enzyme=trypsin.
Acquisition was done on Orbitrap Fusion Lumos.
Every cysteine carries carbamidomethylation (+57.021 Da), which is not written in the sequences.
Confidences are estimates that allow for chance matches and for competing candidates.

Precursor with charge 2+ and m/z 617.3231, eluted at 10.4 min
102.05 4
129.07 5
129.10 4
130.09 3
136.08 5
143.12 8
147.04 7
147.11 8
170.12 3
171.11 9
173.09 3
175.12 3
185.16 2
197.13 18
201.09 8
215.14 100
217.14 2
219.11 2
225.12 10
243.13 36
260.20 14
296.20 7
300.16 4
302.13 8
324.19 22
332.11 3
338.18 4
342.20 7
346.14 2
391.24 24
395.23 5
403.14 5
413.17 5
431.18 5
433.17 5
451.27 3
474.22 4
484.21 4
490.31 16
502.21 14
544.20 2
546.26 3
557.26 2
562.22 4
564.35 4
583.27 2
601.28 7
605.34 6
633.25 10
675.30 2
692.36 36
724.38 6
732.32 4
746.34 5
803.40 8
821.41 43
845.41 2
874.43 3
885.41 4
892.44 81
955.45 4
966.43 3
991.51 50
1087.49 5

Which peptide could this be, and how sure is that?
EIVAESDVMLK
ID confidence: 0.99

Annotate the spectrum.
102.05 [a1], 129.10 [y1-H2O], 130.09 [y1-NH3], 143.12 [VA-CO internal], 147.11 [y1], 171.11 [VA internal], 173.09 [AE-CO internal], 201.09 [AE internal], 215.14 [a2], 225.12 [b2-H2O], 243.13 [b2], 260.20 [y2], 300.16 [VAE internal], 302.13 [SDV internal], 324.19 [b3-H2O], 332.11 [ESD internal], 342.20 [b3], 346.14 [DVM internal], 391.24 [y3], 395.23 [b4-H2O], 431.18 [ESDV internal], 433.17 [SDVM internal], 490.31 [y4], 692.36 [y6], 803.40 [y7-H2O], 821.41 [y7], 874.43 [y8-H2O], 892.44 [y8], 991.51 [y9]

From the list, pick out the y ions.
y1, y2, y3, y4, y6, y7, y8 and y9.

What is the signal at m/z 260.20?
That's y2 at m/z 260.20, in other words the last 2 residues (LK), charge 1+.

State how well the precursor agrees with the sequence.
We calculate m/z 617.3234, so the error is -0.5 ppm.

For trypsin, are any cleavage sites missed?
No missed cleavages.